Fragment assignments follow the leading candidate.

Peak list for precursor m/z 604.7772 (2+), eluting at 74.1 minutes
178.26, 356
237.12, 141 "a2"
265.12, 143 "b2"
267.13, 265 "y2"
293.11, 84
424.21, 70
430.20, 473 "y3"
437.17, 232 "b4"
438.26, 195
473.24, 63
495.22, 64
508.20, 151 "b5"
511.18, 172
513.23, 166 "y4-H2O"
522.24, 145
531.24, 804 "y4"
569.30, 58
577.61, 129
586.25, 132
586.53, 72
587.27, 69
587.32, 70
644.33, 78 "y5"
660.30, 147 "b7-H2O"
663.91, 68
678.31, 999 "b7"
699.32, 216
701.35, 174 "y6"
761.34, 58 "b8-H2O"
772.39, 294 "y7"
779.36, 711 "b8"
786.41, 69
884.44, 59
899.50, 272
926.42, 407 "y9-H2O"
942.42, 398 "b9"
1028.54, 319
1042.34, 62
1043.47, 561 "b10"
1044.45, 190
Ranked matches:
- TYGDAGLTYTF 99%
Modified residues: none | Chemical formula: C56H77N11O19 | Calculated monoisotopic mass: 1207.5397 Da | Mass error: +0.1 ppm | Matched intensity: 68% | Source protein: DNA oxidative demethylase ALKBH2 (ALKBH2, Q6NS38) | Position in protein: 114-124 | Precursor neutral mass: 1207.540 Da | Stretches of unproven order: T1-Y2, G3-D4

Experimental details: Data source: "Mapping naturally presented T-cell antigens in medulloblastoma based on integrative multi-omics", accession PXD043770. Origin (species): Homo sapiens. Recorded for this sample: material: brain tumor tissue; clinical group: medulloblastoma; extract: HLA class I immunoprecipitation (W6/32). The workflow contained no protease digestion step. Spectra were recorded on Orbitrap Fusion Lumos using CID fragmentation.